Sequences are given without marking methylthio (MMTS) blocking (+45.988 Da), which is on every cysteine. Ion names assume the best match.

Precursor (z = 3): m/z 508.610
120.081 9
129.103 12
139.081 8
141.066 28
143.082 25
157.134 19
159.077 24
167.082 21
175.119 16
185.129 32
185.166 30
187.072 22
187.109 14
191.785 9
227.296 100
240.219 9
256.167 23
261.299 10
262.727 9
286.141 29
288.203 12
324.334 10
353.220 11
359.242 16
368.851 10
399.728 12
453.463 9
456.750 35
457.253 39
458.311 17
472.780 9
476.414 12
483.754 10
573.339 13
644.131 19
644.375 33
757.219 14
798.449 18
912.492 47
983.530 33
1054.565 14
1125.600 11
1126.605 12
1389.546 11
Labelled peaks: y1 +R (175.119); y2 +L (288.203); y3 +A (359.242); y4 +V (458.311); y5 +D (573.339); y6 +A (644.375); y8 +T(-18.01)A (798.449); y8++ (399.728); y9 +N (912.492); y9++ (456.750); y10 +A (983.530); y11 +A (1054.565); y12 +A (1125.600); b2 +AD (187.072); b3 +V (286.141); y10-NH3++ (483.754); a2 (159.077); int AA (143.082); int IA-CO (157.134); int IA (185.129); int IAA (256.167); y9++ M+1 (457.253); y12 M+1 (1126.605)
Candidate: ADVIAAANT(-18.01)AADVALR (fairly high)
Modified residues: dehydration on T9; Theoretical neutral mass: 1522.8104 Da; Share of listed intensity explained: 59%; Backbone bonds with an ion: 13 of 15; Protein match: ERBB-3 BINDING PROTEIN 1 (EBP1, Q96327); Residues: 139-154; Precursor neutral mass: 1522.808 Da

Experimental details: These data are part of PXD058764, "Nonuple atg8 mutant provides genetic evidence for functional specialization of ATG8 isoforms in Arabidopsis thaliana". The sample comes from Arabidopsis thaliana. Conditions of this sample: strain: Col-0; material: seedlings, 7-day-old; extract: streptavidin pull-down of biotinylated proteins, on-bead trypsin digest. The digestion used trypsin. Instrument: Orbitrap Exploris 480 (fragmentation by HCD).